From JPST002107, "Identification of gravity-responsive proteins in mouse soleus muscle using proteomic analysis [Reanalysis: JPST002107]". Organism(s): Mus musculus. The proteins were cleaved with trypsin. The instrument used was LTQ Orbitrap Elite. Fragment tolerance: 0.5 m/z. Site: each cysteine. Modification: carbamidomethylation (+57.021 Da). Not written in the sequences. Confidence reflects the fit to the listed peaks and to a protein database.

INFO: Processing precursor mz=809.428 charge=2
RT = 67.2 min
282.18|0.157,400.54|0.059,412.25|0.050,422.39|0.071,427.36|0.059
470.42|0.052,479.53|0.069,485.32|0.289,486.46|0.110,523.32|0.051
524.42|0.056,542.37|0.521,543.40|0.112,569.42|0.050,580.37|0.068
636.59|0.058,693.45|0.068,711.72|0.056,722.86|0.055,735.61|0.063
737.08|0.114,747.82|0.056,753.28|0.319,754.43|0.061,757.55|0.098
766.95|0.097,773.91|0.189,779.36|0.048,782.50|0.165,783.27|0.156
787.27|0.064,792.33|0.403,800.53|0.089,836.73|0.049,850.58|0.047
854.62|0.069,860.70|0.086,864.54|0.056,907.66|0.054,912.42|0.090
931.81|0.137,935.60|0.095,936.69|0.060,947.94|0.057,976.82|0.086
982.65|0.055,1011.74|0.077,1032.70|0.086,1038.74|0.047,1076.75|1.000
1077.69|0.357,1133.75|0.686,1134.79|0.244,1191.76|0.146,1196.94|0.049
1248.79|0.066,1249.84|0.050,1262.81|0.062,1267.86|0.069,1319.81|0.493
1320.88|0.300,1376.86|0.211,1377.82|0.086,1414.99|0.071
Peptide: no confident match